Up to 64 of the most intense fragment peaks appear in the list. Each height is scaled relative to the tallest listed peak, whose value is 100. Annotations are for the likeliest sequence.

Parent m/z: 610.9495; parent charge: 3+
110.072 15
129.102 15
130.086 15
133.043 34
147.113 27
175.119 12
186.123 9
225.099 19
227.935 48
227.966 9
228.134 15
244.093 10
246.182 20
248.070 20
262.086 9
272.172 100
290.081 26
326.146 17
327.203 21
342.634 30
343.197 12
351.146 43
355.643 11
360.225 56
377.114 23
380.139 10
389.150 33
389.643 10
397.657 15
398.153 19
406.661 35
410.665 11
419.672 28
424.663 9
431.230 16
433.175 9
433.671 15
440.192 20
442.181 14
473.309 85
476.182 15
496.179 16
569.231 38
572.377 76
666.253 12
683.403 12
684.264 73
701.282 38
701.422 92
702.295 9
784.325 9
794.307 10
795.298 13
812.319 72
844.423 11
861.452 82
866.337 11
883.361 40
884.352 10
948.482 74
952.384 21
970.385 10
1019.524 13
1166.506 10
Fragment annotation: y1 +K = 147.113, y2 +V = 246.182, y3 +N = 360.225, y4 +L = 473.309, y5 +V = 572.377, y6 +E = 701.422, y7 +C(cam) = 861.452, y7^2 = 431.230, y8 +S = 948.482, y9 +A = 1019.524, b3 +STH = 326.146, b4 +N = 440.192, b5 +E = 569.231, b6 +D = 684.264, b6^2 = 342.634, b7 +Q = 812.319, b7^2 = 406.661, b8 +A = 883.361, b8^2 = 442.181, b9 +S = 970.385, y1-H2O = 129.102, y1-NH3 = 130.086, y3-NH3 = 343.197, y6-H2O = 683.403, y7-NH3 = 844.423, b6-H2O = 666.253, b7-H2O = 794.307, b7-NH3 = 795.298, b7-H2O^2 = 397.657, b7-NH3^2 = 398.153, b8-NH3 = 866.337, b8-H2O^2 = 433.175, b8-NH3^2 = 433.671, b9-H2O = 952.384, b14-H2O^2 = 784.325, int LN = 228.134, int NE = 244.093, int SC(cam) = 248.070, int C(cam)E-CO = 262.086, int C(cam)E = 290.081, int VLN = 327.203, int SC(cam)E = 377.114, int C(cam)EV = 389.150, int SC(cam)EV = 476.182, int HNED = 496.179, immonium H = 110.072, immonium C(cam) = 133.043
Ranking: {"STHNEDQASC(cam)EVLNVK": "99%"}
Precursor error: +2.9 ppm | Explained intensity: 77% | Backbone bonds with an ion: 13 of 15 | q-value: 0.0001 | Protein match: Protein phosphatase 1H isoform X1 (Ppm1h, A0AAX6RK57) | Protein positions: 128-143 | Neutral mass: 1829.827 Da | Order not shown by the fragments: S1-H3

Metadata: Organisms in this study: Mus musculus and Heterocephalus glaber. Proteins were proteolysed with trypsin. Run on Orbitrap Exploris 480, fragmented with HCD.